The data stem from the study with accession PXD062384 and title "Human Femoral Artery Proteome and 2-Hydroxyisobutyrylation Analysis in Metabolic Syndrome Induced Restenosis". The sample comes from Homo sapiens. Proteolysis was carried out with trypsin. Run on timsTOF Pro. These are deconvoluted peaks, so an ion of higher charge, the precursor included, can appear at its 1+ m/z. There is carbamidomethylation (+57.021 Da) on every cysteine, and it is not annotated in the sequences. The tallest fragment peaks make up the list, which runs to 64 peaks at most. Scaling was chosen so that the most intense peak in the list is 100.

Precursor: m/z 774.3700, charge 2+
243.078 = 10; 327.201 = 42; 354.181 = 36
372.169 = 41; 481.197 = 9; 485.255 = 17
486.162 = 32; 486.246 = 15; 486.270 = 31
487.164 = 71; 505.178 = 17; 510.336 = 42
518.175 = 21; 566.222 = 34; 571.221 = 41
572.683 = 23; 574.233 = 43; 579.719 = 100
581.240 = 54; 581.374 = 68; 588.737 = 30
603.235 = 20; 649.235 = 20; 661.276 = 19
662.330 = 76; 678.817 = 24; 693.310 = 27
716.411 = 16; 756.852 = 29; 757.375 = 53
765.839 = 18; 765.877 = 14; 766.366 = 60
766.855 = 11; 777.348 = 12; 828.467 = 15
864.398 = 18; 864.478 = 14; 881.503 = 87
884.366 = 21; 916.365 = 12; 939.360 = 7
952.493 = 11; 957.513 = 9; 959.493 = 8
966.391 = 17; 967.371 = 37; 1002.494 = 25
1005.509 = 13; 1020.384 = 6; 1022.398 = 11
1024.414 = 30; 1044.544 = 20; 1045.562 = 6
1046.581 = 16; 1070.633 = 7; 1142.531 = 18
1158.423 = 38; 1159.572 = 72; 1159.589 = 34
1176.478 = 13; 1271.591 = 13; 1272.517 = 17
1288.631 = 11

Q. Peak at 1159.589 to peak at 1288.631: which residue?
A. The gap comes to 129.042. The residue that fits is glutamate (E), residue mass 129.043.

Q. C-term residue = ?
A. Lysine, K.

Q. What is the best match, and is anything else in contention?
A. QMEDYHYAHLIK (prob. 99%)

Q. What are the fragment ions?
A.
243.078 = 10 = b2-NH3; 327.201 = 42 = ?; 354.181 = 36 = ?
372.169 = 41 = ?; 481.197 = 9 = ?; 485.255 = 17 = ?
486.162 = 32 = b4-H2O; 486.246 = 15 = ?; 486.270 = 31 = ?
487.164 = 71 = ?; 505.178 = 17 = ?; 510.336 = 42 = y4
518.175 = 21 = ?; 566.222 = 34 = ?; 571.221 = 41 = ?
572.683 = 23 = ?; 574.233 = 43 = ?; 579.719 = 100 = b9-NH3^2
581.240 = 54 = ?; 581.374 = 68 = y5; 588.737 = 30 = ?
603.235 = 20 = ?; 649.235 = 20 = b5-H2O; 661.276 = 19 = ?
662.330 = 76 = ?; 678.817 = 24 = ?; 693.310 = 27 = ?
716.411 = 16 = ?; 756.852 = 29 = ?; 757.375 = 53 = ?
765.839 = 18 = ?; 765.877 = 14 = ?; 766.366 = 60 = ?
766.855 = 11 = ?; 777.348 = 12 = ?; 828.467 = 15 = ?
864.398 = 18 = ?; 864.478 = 14 = y7-NH3; 881.503 = 87 = y7
884.366 = 21 = ?; 916.365 = 12 = ?; 939.360 = 7 = a7
952.493 = 11 = ?; 957.513 = 9 = ?; 959.493 = 8 = ?
966.391 = 17 = ?; 967.371 = 37 = b7; 1002.494 = 25 = ?
1005.509 = 13 = ?; 1020.384 = 6 = b8-H2O; 1022.398 = 11 = ?
1024.414 = 30 = ?; 1044.544 = 20 = y8; 1045.562 = 6 = ?
1046.581 = 16 = ?; 1070.633 = 7 = ?; 1142.531 = 18 = ?
1158.423 = 38 = b9-NH3; 1159.572 = 72 = ?; 1159.589 = 34 = y9
1176.478 = 13 = ?; 1271.591 = 13 = y10-NH3; 1272.517 = 17 = ?
1288.631 = 11 = y10

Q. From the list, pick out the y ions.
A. y4, y5, y7, y8, y9 and y10.

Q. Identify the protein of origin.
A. Dedicator of cytokinesis protein 1 (DOCK1, Q14185), residues 941 to 952.

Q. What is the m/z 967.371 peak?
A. Ion: b7. m/z: 967.371. Corresponds to the first 7 residues (QMEDYHY), charge 1+.